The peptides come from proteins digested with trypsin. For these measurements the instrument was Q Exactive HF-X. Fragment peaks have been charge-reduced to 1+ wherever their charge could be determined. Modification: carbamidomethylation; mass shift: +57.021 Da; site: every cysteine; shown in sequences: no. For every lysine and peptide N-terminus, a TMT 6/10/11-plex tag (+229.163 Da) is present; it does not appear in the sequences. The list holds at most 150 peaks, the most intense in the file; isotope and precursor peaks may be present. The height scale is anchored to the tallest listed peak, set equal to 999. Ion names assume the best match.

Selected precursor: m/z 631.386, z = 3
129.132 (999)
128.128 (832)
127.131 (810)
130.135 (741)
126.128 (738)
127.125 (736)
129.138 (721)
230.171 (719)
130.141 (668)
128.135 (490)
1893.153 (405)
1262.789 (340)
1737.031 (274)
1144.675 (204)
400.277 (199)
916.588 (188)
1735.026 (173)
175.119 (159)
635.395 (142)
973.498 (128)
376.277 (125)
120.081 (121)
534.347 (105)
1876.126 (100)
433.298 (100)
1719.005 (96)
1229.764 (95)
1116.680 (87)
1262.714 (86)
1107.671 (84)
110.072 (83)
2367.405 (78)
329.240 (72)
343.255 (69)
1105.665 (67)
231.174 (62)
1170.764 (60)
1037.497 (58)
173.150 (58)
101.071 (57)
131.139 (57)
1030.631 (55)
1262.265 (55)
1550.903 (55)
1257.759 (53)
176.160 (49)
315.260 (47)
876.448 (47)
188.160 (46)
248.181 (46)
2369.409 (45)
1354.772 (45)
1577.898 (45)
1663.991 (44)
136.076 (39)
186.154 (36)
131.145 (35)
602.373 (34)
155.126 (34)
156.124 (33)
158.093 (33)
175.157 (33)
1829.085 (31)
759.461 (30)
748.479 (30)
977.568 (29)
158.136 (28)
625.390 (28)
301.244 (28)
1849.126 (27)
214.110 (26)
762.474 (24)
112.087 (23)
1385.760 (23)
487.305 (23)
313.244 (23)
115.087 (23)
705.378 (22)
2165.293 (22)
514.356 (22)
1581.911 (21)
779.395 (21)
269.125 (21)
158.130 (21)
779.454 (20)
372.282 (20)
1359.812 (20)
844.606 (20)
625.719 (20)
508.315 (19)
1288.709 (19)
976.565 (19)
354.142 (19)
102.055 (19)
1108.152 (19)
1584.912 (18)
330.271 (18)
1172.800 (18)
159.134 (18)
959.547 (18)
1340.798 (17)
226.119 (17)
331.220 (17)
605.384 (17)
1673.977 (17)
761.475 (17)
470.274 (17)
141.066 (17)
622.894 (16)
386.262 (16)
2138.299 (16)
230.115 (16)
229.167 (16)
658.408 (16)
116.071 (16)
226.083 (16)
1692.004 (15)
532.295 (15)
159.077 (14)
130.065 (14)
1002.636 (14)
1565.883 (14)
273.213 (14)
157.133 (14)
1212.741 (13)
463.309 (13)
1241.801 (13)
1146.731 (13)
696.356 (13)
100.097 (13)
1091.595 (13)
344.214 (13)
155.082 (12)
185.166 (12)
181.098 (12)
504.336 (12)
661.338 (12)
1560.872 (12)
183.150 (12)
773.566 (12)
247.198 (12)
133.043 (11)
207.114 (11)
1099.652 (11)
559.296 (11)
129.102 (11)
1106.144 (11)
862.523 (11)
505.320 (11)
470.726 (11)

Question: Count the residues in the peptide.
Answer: Length: 11 residues.

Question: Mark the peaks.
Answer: 376.277 y1; 433.298 y2; 534.347 y3; 635.395 y4; 748.479 y5; 862.523 y6; 976.565 y7; 1091.595 y8; 343.255 b1; 916.588 b4; 1030.631 b5; 1144.675 b6; 1257.759 b7; 1340.798 b8-18; 315.260 a1; 773.566 a3; 1002.636 a5; 1116.680 a6; 1229.764 a7; 625.390 p-18(3+); 230.171 intact tag; 126.128 tag reporter; 127.125 tag reporter; 127.131 tag reporter; 128.128 tag reporter; 128.135 tag reporter; 129.132 tag reporter; 129.138 tag reporter; 130.135 tag reporter; 130.141 tag reporter; 131.139 tag reporter; 131.145 tag reporter; 231.174 intact tag M+1; 625.719 p-18(3+) M+1

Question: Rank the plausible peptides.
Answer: LTKDNNLTTGK
How sure: 0.99

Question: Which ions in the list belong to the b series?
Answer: b1, b4, b5, b6 and b7.

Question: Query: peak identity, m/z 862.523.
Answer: Assignment for m/z 862.523: y6, i.e. the last 6 residues (NLTTGK), charge 1+.

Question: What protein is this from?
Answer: CTP synthase 1 (CTPS1, P17812), residues 82 to 92.

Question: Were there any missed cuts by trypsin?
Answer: 1 left uncut: after K3.